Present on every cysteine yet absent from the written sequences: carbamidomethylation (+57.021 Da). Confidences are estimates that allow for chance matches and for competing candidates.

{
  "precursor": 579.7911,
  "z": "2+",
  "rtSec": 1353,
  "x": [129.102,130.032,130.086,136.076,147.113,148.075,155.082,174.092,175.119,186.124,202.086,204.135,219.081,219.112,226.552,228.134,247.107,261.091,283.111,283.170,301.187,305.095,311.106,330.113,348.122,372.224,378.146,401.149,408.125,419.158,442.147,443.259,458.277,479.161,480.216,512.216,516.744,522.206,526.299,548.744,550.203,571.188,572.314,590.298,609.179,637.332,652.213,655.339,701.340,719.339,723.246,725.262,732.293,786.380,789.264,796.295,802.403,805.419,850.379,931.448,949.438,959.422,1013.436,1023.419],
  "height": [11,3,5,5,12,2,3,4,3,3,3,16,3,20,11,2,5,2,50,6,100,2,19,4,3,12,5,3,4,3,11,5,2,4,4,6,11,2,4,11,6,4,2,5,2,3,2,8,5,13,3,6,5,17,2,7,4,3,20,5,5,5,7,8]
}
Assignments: 175.119 y1 +R | 458.277 y4 +PVS | 572.314 y5 +N | 802.403 y7 +TE | 931.448 y8 +E | 228.134 b2 +IN
Peptide matches: {"INETENPVSR": "65%"}

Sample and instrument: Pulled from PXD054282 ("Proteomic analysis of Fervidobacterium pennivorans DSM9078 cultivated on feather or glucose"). Biological source: Fervidobacterium pennivorans DSM 9078. The proteins had been digested by trypsin. Analysis was carried out on Orbitrap Exploris 480.